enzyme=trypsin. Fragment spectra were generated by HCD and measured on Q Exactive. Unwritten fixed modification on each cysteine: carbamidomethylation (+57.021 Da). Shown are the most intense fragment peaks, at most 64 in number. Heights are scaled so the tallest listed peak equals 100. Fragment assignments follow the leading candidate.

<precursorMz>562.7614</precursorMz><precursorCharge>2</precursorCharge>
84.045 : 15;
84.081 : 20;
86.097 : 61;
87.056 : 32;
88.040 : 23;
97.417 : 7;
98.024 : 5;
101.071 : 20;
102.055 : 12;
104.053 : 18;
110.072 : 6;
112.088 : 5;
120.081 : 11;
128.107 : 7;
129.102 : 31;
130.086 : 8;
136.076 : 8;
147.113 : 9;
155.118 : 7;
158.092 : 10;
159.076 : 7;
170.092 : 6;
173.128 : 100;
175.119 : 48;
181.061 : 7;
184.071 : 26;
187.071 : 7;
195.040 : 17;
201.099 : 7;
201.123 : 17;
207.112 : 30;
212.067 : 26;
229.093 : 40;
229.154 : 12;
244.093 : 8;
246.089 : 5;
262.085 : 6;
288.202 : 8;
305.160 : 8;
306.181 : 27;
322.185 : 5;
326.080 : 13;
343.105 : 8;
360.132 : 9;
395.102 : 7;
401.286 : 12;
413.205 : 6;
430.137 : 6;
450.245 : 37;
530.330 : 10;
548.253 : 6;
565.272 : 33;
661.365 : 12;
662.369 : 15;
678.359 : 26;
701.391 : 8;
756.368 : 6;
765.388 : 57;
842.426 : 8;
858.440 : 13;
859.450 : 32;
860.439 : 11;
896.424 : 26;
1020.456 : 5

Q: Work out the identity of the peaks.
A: y1 (175.119), y2 (322.185), y3 (450.245), y4 (565.272), y5 (678.359), y6 (765.388), y7 (896.424), b2 (229.093), b3 (360.132), y1-NH3 (158.092), y2-NH3 (305.160), y4-NH3 (548.253), b2-NH3 (212.067), b3-NH3 (343.105), b4-NH3 (430.137), a1 (87.056), a2 (201.099), SI-CO internal (173.128), SI internal (201.123), DQ internal (244.093), NM internal (246.089), imm(Q-NH3) (84.045), imm(L/I) (86.097), imm(D) (88.040), imm(Q) (101.071), imm(M) (104.053), imm(R-NH3) (112.088), imm(F) (120.081)

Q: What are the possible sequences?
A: NNMSIDQFR
P(correct): 99%
Lower-ranked matches: none

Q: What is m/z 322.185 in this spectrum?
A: At m/z 322.185 the ion is y2, which denotes the last 2 residues (FR), charge 1+.

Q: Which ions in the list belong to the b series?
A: b2 and b3.